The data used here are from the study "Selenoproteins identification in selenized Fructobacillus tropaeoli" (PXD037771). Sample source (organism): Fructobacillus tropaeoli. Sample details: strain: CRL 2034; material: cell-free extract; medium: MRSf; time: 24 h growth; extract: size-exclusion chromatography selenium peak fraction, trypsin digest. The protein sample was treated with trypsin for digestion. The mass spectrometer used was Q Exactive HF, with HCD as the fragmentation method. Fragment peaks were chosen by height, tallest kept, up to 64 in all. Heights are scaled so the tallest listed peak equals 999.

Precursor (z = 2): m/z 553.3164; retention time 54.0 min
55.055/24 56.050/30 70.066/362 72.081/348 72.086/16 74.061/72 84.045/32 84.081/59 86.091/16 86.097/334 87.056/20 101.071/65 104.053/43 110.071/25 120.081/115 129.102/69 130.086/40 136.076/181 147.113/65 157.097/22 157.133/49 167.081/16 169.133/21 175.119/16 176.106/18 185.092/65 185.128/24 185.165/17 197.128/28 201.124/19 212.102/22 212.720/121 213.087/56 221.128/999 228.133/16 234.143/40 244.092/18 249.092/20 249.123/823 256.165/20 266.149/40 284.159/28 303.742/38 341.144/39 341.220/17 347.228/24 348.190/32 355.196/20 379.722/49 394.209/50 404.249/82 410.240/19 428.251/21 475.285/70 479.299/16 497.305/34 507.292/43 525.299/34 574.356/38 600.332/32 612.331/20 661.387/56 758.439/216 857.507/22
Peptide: TFVPSVAGLSK
Reliability: confident
Monoisotopic mass: 1104.6179 Da; Explained intensity: 79%; Cleavages seen: 9 of 10; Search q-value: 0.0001; Organism: Fructobacillus tropaeoli; Observed mass: 1104.618 Da; Residues the ladder does not order: T1-F2
Peaks accounted for:
immonium P: 70.066
immonium V: 72.081
a1: 74.061
immonium K-NH3: 84.081
immonium L/I: 86.097
immonium F: 120.081
y1-H2O: 129.102
y1-NH3: 130.086
y1: 147.113
int. PS-CO: 157.097
int. PS-H2O: 167.081
int. VP-CO: 169.133
int. PS: 185.092
int. VP: 197.128
int. LS: 201.124
a2: 221.128
int. VAG: 228.133
y2: 234.143
b2: 249.123
int. VPS-H2O: 266.149
int. VPS: 284.159
int. VAGL: 341.220
y3: 347.228
b3: 348.190
int. PSVA: 355.196
y8 2+: 379.722
y4: 404.249
y5: 475.285
int. PSVAGL: 525.299
y6: 574.356
y7: 661.387
y8: 758.439
y9: 857.507